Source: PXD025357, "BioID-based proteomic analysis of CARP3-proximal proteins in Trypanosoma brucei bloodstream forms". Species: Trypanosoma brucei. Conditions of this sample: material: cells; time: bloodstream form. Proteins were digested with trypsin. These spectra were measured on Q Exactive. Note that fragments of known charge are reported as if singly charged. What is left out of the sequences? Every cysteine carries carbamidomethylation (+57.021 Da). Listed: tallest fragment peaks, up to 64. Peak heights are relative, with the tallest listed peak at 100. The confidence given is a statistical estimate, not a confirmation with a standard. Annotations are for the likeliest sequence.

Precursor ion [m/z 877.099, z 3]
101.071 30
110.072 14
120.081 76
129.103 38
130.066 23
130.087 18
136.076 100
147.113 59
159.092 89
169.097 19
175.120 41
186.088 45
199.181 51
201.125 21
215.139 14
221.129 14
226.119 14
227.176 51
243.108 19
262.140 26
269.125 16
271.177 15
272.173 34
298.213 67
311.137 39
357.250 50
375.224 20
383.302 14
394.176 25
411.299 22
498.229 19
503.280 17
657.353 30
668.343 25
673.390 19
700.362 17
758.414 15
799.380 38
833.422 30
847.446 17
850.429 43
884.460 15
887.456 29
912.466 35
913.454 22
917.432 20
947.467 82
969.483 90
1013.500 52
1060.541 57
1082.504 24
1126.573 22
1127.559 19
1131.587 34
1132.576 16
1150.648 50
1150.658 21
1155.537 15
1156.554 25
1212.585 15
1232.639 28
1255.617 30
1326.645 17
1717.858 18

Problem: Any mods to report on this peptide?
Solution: None.

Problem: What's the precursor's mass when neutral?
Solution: A neutral mass of 2628.275 Da follows from (m/z − 1.00728) × 3.

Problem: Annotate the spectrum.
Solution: y1 +K at 147.113, y2 +D at 262.140, y3 +L at 375.224, y4 +Q at 503.280, y6 +GL at 673.390, y7 +C at 833.422, y8 +N at 947.467, y9 +L at 1060.541, y10 +A at 1131.587, y11 +T at 1232.639, y16 at 1717.858, b4 at 498.229, b6 +GI at 668.343, b7 +M at 799.380, b8 +L at 912.466, b9 +G at 969.483, b11 +WG at 1212.585, y1-H2O at 129.103, y1-NH3 at 130.087, y13-H2O^2+ at 700.362, y16-H2O^2+ at 850.429, b2-NH3 at 269.125, internal-GGQ at 243.108, Q immonium at 101.071, W immonium at 159.092

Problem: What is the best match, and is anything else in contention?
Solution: ERPDGIMLGWGGQTALNCGLQLDK
Chance of being right: 99%